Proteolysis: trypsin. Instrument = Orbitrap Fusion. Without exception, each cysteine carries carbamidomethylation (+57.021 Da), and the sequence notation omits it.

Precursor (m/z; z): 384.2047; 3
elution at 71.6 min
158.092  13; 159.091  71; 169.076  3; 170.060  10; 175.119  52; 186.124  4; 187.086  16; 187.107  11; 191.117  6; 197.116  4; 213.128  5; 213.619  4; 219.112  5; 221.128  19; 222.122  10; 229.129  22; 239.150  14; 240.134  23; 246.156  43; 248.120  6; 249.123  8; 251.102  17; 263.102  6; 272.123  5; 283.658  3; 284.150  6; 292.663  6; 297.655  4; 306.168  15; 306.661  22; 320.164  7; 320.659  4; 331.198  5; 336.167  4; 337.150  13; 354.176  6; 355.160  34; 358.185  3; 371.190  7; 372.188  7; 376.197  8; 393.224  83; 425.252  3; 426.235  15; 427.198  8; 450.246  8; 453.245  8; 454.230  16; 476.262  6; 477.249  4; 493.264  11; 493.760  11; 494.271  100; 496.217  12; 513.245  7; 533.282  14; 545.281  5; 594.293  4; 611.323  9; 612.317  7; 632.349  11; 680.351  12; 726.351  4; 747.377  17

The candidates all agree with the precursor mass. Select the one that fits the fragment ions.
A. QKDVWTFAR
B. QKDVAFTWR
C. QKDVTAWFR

Option: A; peptide: QKDVWTFAR. In terms of matched b and y ions, the counts are 7 for A, 3 for B and 3 for C.

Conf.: secure, 99%
Labelled peaks: 175.119 [y1] | 246.156 [y2] | 393.224 [y3] | 197.116 [y3++] | 494.271 [y4] | 680.351 [y5] | 372.188 [b3] | 158.092 [y1-NH3] | 229.129 [y2-NH3] | 376.197 [y3-NH3] | 476.262 [y4-H2O] | 477.249 [y4-NH3] | 239.150 [b2-H2O] | 240.134 [b2-NH3] | 354.176 [b3-H2O] | 355.160 [b3-NH3] | 453.245 [b4-H2O] | 454.230 [b4-NH3] | 320.164 [b5-H2O++] | 320.659 [b5-NH3++] | 191.117 [int FA-CO] | 219.112 [int FA] | 221.128 [int TF-CO] | 249.123 [int TF] | 159.091 [imm. W]